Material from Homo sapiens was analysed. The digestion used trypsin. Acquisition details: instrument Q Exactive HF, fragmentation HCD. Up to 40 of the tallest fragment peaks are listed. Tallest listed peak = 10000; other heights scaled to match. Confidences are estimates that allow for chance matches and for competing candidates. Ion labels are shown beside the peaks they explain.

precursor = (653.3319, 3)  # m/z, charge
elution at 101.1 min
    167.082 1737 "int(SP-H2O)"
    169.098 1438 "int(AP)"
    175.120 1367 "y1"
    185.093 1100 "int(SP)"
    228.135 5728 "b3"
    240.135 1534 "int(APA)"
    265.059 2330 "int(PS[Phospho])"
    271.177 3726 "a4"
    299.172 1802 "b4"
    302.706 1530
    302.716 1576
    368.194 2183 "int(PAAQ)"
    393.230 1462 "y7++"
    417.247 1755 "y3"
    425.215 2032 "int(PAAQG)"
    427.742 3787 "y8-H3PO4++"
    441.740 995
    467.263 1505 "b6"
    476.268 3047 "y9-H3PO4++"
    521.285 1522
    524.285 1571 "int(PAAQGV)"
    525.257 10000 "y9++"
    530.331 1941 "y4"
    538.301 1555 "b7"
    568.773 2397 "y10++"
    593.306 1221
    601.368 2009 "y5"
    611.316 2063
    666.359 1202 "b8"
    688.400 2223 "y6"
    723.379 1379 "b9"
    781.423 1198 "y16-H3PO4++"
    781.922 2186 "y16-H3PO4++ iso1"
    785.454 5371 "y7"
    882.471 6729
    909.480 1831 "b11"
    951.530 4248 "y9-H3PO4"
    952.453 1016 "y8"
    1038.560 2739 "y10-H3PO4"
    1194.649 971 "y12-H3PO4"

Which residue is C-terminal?
That is arginine (R).

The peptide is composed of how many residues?
20 residues in total.

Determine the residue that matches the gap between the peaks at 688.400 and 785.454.
The peaks are 97.054 apart, matching proline (P) with residue mass 97.053.

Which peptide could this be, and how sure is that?
LGGAPAAQGVSPS[Phospho]PSAILER
Match confidence: firm
Close rivals: nothing close

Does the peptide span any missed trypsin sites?
No missed sites.

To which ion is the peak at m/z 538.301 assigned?
The ion observed at m/z 538.301 is b7. It represents the first 7 residues (LGGAPAA), charge 1+.

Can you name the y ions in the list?
y1, y3, y4, y5, y6, y7, y8, y9 and y10.